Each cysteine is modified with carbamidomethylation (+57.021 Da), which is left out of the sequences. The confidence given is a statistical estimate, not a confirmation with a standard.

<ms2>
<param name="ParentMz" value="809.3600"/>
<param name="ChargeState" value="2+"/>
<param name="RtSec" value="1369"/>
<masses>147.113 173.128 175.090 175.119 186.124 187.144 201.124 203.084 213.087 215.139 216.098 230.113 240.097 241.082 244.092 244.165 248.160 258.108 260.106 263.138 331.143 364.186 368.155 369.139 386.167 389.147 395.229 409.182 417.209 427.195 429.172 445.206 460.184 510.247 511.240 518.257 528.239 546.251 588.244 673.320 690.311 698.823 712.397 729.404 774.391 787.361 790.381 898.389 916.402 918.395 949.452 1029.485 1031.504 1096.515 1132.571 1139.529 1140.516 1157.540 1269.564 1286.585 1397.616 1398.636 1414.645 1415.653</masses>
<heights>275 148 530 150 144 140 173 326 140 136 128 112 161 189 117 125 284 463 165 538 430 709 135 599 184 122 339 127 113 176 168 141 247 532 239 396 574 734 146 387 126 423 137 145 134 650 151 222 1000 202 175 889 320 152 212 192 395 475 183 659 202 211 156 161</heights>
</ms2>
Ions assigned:
y1 147.113
y2 248.160
y3 395.229
y5 673.320
y6 787.361
y7 916.402
y8 1029.485
y9 1157.540
y10 1286.585
y11 1414.645
b2 203.084
b3 331.143
b4 460.184
b5 588.244
y7-H2O 898.389
y9-H2O 1139.529
y9-NH3 1140.516
y10-NH3 1269.564
y11-NH3 1397.616
y11-H2O^2 698.823
a2 175.090
int. EN-CO 216.098
int. QE-CO 230.113
int. QE-H2O 240.097
int. EN 244.092
int. QE 258.108
int. MQ 260.106
int. QEQ-H2O 368.155
int. QEQ 386.167
int. MQE 389.147
y11 M+1 1415.653
Peptide call: AMQEQLENYDFTK selected as M+1
Reliability: 90%
Molecular formula: C70H105N17O25S
Matched intensity: 55%
From protein: EH domain-containing protein 4 (EHD4, Q9H223)
Position in protein: 361-373
Protein's organism: Homo sapiens
Precursor neutral mass: 1616.705 Da (M+1 peak)
Order not fixed by the main ion series: A1-M2, Y9-D10

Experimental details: Source species: Homo sapiens. Virotrap traps protein complexes inside HIV-1 GAG-based virus-like particles released from HEK293T cells, avoiding cell lysis. Particles were purified and analysed by LC-MS/MS for several GAG-bait fusions (A20 with and without TNF, FADD, MYD88, NEMO, RNF41, TANK) against 19 unrelated control experiments. Small-molecule targets were also trapped using a GAG-eDHFR bait with methotrexate-linked simvastatin, tamoxifen or reversine versus DMSO. The sample: strain: HEK293T; material: virus-like particles; genotype: GAG-eDHFR bait; treatment: methotrexate-linked reversine. Cleavage enzyme: trypsin. Method used for fragmentation: HCD.